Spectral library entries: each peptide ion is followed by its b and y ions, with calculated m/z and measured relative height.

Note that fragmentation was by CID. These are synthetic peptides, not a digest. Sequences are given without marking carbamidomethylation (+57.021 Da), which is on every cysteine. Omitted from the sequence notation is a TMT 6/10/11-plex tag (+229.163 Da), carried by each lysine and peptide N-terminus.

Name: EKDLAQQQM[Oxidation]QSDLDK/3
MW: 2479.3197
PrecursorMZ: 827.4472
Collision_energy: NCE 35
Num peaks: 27
376.28 9 y1+
416.25 13 b3++
472.79 2 b4++
491.30 5 y2+
508.31 2 b5++
572.34 4 b6++
604.39 8 y3+
605.30 2 y8++
636.37 10 b7++
719.41 5 y4+
773.92 5 b9++
806.45 100 y5+
831.50 2 b3+
837.95 4 b10++
881.46 2 b11++
934.50 3 y6+
938.98 6 b12++
944.58 1 b4+
995.52 4 b13++
1015.62 3 b5+
1053.03 6 b14++
1061.56 1 y14++
1081.54 3 y7+
1143.68 4 b6+
1271.74 2 b7+
1399.79 1 b8+
1649.84 1 y12+

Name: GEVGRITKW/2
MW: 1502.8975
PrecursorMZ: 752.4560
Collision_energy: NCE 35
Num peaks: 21
287.19 3 b1+
388.75 8 y4++
416.23 16 b2+
421.26 1 b6++
471.78 3 b7++
495.31 1 y6++
515.30 11 b3+
544.84 31 y7++
562.36 15 y2+
572.32 13 b4+
609.36 7 y8++
650.41 100 b8++
663.40 12 y3+
728.43 21 b5+
776.49 12 y4+
841.51 5 b6+
932.59 4 y5+
942.56 7 b7+
989.61 9 y6+
1088.68 11 y7+
1217.72 1 y8+

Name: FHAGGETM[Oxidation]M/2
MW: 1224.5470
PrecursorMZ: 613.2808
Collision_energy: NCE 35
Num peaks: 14
297.09 10 y2+
377.24 5 b1+
398.14 14 y3+
414.71 19 b6++
465.24 33 b7++
514.30 19 b2+
538.76 100 b8++
585.33 24 b3+
641.23 5 y6+
642.36 10 b4+
699.38 5 b5+
712.26 14 y7+
828.42 38 b6+
929.47 19 b7+

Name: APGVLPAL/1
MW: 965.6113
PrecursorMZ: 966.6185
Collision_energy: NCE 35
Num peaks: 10
300.19 5 y3+
301.21 10 b1+
398.26 1 b2+
413.28 3 y4+
455.28 10 b3+
554.35 58 b4+
666.42 100 y7+
667.43 52 b5+
764.49 3 b6+
835.52 16 b7+

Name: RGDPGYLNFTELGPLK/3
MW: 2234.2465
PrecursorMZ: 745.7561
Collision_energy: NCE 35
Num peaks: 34
279.66 6 b3++
293.71 5 y3++
376.28 15 y1+
386.27 6 b1+
438.23 2 b6++
489.36 5 y2+
494.77 3 b7++
551.80 14 b8++
558.32 60 b3+
586.41 57 y3+
625.33 20 b9++
643.43 81 y4+
655.37 1 b4+
675.85 25 b10++
712.39 1 b5+
756.52 20 y5+
796.92 86 b12++
825.43 100 b13++
839.47 40 y13++
873.95 3 b14++
875.46 3 b6+
885.56 9 y6+
930.50 8 b15++
986.61 11 y7+
988.54 4 b7+
1102.58 4 b8+
1133.68 3 y8+
1247.72 2 y9+
1249.65 3 b9+
1350.70 1 b10+
1479.74 2 b11+
1592.83 1 b12+
1649.85 3 b13+
1677.94 2 y13+